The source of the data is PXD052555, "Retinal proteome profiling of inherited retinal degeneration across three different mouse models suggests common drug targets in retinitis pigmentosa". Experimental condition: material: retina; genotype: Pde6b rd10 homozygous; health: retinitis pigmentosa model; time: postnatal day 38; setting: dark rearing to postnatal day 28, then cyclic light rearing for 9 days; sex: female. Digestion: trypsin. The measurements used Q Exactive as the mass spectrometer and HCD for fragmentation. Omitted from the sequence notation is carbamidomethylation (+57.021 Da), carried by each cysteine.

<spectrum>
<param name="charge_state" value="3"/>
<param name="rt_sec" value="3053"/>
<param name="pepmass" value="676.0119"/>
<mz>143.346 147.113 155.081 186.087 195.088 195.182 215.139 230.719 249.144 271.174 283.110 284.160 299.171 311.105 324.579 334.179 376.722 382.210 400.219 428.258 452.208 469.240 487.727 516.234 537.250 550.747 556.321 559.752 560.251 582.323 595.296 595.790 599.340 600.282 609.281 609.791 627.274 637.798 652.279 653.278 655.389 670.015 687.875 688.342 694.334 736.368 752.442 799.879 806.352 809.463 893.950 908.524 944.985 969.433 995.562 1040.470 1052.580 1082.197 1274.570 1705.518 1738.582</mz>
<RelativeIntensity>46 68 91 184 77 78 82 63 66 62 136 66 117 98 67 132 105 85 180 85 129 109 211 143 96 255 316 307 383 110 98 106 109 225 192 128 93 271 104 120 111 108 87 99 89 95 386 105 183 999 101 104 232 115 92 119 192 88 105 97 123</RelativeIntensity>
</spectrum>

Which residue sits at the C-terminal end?
Arginine, i.e. R.

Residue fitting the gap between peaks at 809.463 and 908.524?
The match is valine (V): gap 99.061, residue mass 99.068.

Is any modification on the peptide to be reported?
Yes (deamidation on N3).

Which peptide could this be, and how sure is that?
HGN[+0.9840]RGEPGPAGSVGPVGAVGPR
Est. probability: 95%

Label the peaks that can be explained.
809.463 -> y9; 752.442 -> y8; 560.251 -> b12++ M+1; 556.321 -> y6; 559.752 -> b12++; 637.798 -> b14++; 550.747 -> b12-H2O++; 944.985 -> y21++; 600.282 -> b13-H2O++; 487.727 -> b10++; 1052.580 -> y12; 609.281 -> b13++; 806.352 -> b8; 516.234 -> b11++; 452.208 -> b9++; 655.389 -> y7; 469.240 -> PAGSVG internal; 670.015 -> precursor-H2O+++; 376.722 -> y8++; 1274.570 -> b14; 799.879 -> b18++; 908.524 -> y10; 652.279 -> b6; 995.562 -> y11; 155.081 -> PG internal; 687.875 -> y16++; 428.258 -> y4; 195.088 -> b2